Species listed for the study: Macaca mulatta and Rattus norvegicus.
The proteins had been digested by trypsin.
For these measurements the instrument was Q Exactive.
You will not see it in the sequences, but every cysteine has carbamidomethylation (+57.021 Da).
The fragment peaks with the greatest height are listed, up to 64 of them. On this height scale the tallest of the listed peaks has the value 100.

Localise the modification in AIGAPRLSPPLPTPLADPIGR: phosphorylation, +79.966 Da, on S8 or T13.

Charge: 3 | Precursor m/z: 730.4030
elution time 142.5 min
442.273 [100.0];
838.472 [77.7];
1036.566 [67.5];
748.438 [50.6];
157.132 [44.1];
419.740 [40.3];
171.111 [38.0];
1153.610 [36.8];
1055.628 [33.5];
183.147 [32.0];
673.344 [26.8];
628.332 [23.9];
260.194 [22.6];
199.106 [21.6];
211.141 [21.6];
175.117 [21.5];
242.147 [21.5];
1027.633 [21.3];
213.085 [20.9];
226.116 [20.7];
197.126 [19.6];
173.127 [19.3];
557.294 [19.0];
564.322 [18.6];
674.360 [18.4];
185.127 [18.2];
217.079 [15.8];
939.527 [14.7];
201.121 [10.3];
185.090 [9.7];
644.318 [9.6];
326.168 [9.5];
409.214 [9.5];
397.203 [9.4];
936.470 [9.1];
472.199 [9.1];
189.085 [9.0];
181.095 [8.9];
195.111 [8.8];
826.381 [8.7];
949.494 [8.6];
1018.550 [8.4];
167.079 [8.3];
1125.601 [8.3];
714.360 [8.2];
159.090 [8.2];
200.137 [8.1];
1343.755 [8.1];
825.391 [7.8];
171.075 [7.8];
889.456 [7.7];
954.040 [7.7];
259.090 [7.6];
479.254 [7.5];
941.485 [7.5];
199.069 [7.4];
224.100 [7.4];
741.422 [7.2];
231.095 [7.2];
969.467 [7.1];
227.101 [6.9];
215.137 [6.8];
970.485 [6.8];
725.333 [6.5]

The site is S8, and the peptide is written AIGAPRLS[Phospho]PPLPTPLADPIGR. Localization to S8 is in line with y9 at 939.527, y10 at 1036.566 and b11 at 1153.610; localization to T13 is not.

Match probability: 99%
Explained peaks:
- 442.273: y4
- 838.472: y8
- 1036.566: y10
- 748.438: b8-H3PO4
- 157.132: a2
- 419.740: y8++
- 171.111: internal IG
- 1153.610: b11
- 1055.628: b11-H3PO4
- 183.147: internal PL-CO
- 628.332: y6
- 199.106: internal PT
- 211.141: internal PL
- 175.117: y1
- 242.147: b3
- 213.085: internal DP
- 226.116: internal GAP
- 557.294: y5
- 185.127: b2
- 939.527: y9
- 185.090: internal DP-CO
- 326.168: internal DPI
- 397.203: internal PLAD
- 181.095: internal PT-H2O
- 195.111: internal PP
- 1018.550: y10-H2O
- 1125.601: a11
- 1343.755: y13
- 954.040: y19-H3PO4++
- 741.422: y7